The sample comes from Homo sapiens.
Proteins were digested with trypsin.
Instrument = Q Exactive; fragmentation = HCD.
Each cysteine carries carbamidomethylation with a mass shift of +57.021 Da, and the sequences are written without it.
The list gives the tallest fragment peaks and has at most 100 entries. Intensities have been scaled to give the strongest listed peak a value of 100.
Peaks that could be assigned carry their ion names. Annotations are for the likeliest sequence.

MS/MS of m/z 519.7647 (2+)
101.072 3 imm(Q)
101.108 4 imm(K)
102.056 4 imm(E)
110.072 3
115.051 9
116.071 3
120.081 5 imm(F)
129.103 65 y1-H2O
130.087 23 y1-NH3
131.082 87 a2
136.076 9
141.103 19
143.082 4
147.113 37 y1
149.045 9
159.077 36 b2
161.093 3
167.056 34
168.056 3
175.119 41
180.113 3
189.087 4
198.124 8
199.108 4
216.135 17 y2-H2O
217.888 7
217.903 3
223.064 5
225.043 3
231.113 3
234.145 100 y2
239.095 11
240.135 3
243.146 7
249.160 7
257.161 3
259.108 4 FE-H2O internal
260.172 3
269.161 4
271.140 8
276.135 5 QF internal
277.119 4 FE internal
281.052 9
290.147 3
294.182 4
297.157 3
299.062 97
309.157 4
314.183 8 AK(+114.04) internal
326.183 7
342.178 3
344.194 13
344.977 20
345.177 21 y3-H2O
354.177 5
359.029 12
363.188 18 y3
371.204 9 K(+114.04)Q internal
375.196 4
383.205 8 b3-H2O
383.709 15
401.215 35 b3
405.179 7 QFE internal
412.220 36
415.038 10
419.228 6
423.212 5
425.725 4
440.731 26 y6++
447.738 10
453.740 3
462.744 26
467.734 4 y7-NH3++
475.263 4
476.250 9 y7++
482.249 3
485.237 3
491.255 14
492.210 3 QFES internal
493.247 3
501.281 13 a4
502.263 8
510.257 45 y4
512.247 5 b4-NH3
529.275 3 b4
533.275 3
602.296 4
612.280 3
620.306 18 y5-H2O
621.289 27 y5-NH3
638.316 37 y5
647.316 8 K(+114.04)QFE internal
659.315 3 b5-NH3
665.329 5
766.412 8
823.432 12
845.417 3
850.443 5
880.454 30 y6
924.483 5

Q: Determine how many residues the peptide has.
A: Peptide length = 8 residues.

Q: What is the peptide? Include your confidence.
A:
* SAK(+114.04)QFESK: firm, 99%

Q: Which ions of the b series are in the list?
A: b2, b3 and b4.

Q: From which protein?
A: E3 ubiquitin-protein ligase makorin-1 (MKRN1, Q9UHC7), residues 319 to 326.